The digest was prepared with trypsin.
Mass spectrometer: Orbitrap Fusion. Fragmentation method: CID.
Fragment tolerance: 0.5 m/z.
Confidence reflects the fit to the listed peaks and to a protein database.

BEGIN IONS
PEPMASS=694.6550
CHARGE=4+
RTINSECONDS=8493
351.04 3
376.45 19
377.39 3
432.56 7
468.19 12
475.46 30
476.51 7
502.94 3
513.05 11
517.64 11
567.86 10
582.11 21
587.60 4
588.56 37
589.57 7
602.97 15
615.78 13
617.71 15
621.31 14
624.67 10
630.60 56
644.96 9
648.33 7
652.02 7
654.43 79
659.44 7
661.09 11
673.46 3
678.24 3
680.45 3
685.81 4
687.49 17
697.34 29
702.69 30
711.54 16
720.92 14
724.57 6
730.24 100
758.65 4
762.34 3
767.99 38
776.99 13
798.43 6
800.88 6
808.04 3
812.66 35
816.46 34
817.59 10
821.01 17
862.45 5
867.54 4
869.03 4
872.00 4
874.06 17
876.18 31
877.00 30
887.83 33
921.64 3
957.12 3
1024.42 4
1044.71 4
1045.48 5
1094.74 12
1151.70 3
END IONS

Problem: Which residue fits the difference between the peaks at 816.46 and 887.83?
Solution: The interval measures 71.37 and matches alanine (A), residue mass 71.04.

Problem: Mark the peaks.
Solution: 351.04 [b2(2+)], 376.45 [y1], 377.39 [y1 13C], 432.56 [b3(2+)], 468.19 [b4(2+)], 475.46 [y2], 476.51 [y2 13C], 513.05 [y7(2+)], 517.64 [b5(2+)], 582.11 [b6(2+) or y14(3+)], 587.60 [b1], 588.56 [y3], 589.57 [y3 13C], 617.71 [b7(2+)], 630.60 [b13(3+)], 654.43 [b14(3+)], 661.09 [b8(2+)], 678.24 [y10(2+)], 687.49 [y4], 697.34 [b15(3+)], 702.69 [b9-H2O(2+)], 711.54 [b9(2+)], 730.24 [b16(3+)], 767.99 [b17(3+) or b10-H2O(2+)], 776.99 [b10(2+)], 812.66 [b11(2+)], 816.46 [y5], 817.59 [y5 13C], 872.00 [y14(2+)], 887.83 [y6], 921.64 [y15(2+)], 957.12 [y16(2+)], 1094.74 [b16(2+)]

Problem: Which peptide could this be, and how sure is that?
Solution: [+229.1629]-K[+229.1629]IYAVEASTMAQHAEVLVK[+229.1629]
Certainty: very strong, 99%
Competing matches: none

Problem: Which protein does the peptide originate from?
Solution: Histone-arginine methyltransferase CARM1 (CARM1, Q86X55), residues 209 to 227.

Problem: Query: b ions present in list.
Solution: b1, b2, b3, b4, b5, b7, b8, b9, b10, b11, b13, b14, b15 and b16.